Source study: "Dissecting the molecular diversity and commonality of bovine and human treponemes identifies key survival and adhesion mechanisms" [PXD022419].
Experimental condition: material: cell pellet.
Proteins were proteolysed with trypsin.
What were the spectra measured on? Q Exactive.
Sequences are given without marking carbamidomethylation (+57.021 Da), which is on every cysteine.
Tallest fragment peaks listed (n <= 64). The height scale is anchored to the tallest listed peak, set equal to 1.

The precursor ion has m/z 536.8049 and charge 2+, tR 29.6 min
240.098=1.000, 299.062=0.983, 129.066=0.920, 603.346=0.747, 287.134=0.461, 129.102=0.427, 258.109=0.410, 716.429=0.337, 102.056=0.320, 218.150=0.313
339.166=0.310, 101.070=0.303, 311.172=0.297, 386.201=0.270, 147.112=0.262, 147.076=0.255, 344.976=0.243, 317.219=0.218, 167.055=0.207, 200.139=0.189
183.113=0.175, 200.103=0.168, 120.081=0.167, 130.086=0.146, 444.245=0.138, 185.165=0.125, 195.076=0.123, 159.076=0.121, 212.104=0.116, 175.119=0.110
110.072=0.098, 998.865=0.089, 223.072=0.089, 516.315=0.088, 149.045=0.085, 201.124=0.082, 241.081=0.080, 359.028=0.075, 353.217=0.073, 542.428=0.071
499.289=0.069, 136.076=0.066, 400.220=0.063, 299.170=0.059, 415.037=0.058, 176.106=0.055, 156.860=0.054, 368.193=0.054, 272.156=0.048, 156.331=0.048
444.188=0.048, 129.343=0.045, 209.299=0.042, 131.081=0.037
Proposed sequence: EQVISAQVAK
Posterior probability: 99%
Intensity explained: 54% | Backbone bonds with an ion: 7 of 9 | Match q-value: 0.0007 | From protein: PASTA domain-containing protein (FUT82_09325, A0A0B7GWH7) | Residues: 436-445 | Neutral mass: 1071.595 Da | Order not fixed by the main ion series: E1-Q2, A6-Q7
Peak annotations: imm Q 101.07, a1 102.06, y1-18 129.10, y1-17 130.09, y1 147.11, y2-18 200.14, y2-17 201.12, y2 218.15, b2-18 240.10, b2-17 241.08, b2 258.11, int. SAQ 287.13, int. AQV 299.17, y3 317.22, b3-18 339.17, int. SAQV 386.20, int. ISAQ 400.22, y5-17 499.29, y5 516.32, y6 603.35, y7 716.43